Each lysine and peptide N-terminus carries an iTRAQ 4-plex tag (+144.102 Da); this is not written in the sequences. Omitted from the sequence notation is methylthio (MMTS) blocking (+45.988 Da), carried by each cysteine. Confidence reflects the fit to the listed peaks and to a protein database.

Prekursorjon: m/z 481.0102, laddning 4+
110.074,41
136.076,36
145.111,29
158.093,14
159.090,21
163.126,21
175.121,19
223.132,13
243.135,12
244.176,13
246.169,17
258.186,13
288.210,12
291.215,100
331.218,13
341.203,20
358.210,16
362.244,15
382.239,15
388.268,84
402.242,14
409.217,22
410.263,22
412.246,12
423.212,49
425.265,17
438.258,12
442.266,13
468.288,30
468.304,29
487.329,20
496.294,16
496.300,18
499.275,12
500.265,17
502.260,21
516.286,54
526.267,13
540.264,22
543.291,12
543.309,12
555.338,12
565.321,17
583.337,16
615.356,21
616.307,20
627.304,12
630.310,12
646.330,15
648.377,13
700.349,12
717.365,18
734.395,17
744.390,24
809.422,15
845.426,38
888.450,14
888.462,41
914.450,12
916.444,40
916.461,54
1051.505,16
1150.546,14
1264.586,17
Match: TRDEAQAYANAVVPK
Probability correct: 99%
Chemical formula: C78[13C]6H137N23[15N]2O26; Calculated mass: 1920.0309 Da; Precursor error: -10.0 ppm; Bonds covered: 10 of 14; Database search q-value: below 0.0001; Protein match: Protein HflK (hflK, A0A2W1K4D7); Location: 260-274; Taxon: Acidithiobacillus ferrooxidans
Annotated peaks:
136.076	imm. Y
145.111	tag ion
244.176	y(3) 2+
291.215	y(1)
388.268	y(2)
423.212	b(6) 2+
487.329	y(3)
499.275	b(3)-H2O
500.265	b(3)-NH3
540.264	b(8) 2+
646.330	b(4)
700.349	b(5)-NH3
717.365	b(5)
845.426	b(6)
888.462	a(7)
916.461	b(7)
1150.546	b(9)
1264.586	b(10)

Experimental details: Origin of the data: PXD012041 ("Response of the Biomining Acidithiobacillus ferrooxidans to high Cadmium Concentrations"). Species: Acidithiobacillus ferrooxidans ATCC 53993. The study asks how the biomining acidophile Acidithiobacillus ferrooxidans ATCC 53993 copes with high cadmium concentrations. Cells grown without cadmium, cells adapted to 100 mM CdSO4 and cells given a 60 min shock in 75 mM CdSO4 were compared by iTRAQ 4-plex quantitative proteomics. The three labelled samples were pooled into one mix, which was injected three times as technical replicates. The sample: strain: ATCC 53993; material: cells; itraq mix: control (114), adapted to 100 mM CdSO4 (115), 60 min shock in 75 mM CdSO4 (116). The digest was prepared with trypsin. Spectra from TripleTOF 5600.